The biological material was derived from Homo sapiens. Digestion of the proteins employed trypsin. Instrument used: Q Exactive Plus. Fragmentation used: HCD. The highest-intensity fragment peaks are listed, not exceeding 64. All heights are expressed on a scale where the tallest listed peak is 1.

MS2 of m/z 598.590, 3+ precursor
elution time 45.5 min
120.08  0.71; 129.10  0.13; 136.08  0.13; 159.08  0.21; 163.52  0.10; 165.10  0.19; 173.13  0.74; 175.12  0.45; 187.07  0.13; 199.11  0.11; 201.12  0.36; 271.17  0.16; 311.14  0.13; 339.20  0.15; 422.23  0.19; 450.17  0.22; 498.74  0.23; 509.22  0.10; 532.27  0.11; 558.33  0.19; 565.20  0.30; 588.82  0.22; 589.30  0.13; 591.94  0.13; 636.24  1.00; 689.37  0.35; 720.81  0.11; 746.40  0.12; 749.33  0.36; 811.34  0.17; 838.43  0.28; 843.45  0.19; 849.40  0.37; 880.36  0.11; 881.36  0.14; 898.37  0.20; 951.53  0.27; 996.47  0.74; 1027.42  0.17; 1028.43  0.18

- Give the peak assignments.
  y1 at 175.12, y3 at 450.17, y4 at 565.20, y5 at 636.24, y6 at 749.33, b2 at 187.07, b7 at 811.34, b8 at 898.37, b8-H2O at 880.36, b9-H2O at 1027.42, a2 at 159.08, immonium F at 120.08, b9-H2O+i at 1028.43

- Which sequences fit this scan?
  DAMDHLQSFIADC[Carbamidomethyl]DR (0.99)

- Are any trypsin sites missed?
  Missed cleavages: none.

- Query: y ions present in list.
  y1, y3, y4, y5 and y6.